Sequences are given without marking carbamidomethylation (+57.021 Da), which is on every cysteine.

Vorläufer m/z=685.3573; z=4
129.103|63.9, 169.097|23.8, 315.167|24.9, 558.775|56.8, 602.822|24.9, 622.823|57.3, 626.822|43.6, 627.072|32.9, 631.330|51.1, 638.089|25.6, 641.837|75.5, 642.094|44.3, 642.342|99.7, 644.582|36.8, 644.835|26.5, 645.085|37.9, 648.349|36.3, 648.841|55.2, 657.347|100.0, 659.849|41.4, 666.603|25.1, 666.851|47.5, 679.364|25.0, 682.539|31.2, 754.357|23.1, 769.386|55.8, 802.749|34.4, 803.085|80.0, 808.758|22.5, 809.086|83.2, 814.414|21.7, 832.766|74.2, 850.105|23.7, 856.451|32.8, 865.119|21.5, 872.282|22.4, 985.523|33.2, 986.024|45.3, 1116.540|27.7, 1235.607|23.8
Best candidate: DSEIKRSYHKLAKEFHPDKNPAAG (toss-up)
Neutral mass: 2737.400 Da
Explained peaks:
129.103|63.9 [unknown], 169.097|23.8 [unknown], 315.167|24.9 [y4], 558.775|56.8 [b9^2], 602.822|24.9 [unknown], 622.823|57.3 [b10^2], 626.822|43.6 [unknown], 627.072|32.9 [unknown], 631.330|51.1 [unknown], 638.089|25.6 [unknown], 641.837|75.5 [unknown], 642.094|44.3 [unknown], 642.342|99.7 [unknown], 644.582|36.8 [unknown], 644.835|26.5 [unknown], 645.085|37.9 [unknown], 648.349|36.3 [unknown], 648.841|55.2 [unknown], 657.347|100.0 [b16^3], 659.849|41.4 [unknown], 666.603|25.1 [unknown], 666.851|47.5 [unknown], 679.364|25.0 [b11^2], 682.539|31.2 [unknown], 754.357|23.1 [unknown], 769.386|55.8 [y8], 802.749|34.4 [unknown], 803.085|80.0 [unknown], 808.758|22.5 [b20^3], 809.086|83.2 [unknown], 814.414|21.7 [unknown], 832.766|74.2 [unknown], 850.105|23.7 [unknown], 856.451|32.8 [unknown], 865.119|21.5 [unknown], 872.282|22.4 [unknown], 985.523|33.2 [b16^2], 986.024|45.3 [b16^2 M+1], 1116.540|27.7 [b9], 1235.607|23.8 [unknown]

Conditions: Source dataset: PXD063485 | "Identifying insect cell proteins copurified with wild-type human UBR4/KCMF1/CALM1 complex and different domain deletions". This one is from Trichoplusia ni. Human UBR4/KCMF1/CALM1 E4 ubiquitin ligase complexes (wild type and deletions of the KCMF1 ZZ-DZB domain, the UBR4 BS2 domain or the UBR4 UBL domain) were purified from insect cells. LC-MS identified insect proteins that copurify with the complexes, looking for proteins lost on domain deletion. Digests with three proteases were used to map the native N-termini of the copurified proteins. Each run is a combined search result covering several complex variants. Enzyme used for proteolysis: Asp-N. Note that the data were acquired on Orbitrap Exploris 480 with HCD fragmentation.